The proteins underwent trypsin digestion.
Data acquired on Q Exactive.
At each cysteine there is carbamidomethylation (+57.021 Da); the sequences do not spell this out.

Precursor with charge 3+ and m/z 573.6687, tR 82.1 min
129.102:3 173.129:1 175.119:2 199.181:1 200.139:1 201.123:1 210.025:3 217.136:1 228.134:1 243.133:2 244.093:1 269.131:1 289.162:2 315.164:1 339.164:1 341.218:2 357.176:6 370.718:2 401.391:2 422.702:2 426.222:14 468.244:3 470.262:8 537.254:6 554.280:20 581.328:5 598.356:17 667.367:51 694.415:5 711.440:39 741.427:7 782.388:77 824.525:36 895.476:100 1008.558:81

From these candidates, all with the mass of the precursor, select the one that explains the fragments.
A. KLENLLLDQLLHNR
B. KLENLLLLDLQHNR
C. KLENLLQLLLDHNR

The answer is B.

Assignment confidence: almost certain
Assignments: 175.119 = y1 | 200.139 = NL-CO internal | 228.134 = NL internal | 243.133 = LE internal | 244.093 = EN internal | 269.131 = y4-NH3^2+ | 289.162 = y2 | 339.164 = LEN-H2O internal | 341.218 = NLL internal | 357.176 = LEN internal | 426.222 = y3 | 468.244 = b4-NH3 | 470.262 = LENL internal | 537.254 = y4-NH3 | 554.280 = y4 | 581.328 = b5-NH3 | 598.356 = b5 | 667.367 = y5 | 694.415 = b6-NH3 | 711.440 = b6 | 782.388 = y6 | 824.525 = b7 | 895.476 = y7 | 1008.558 = y8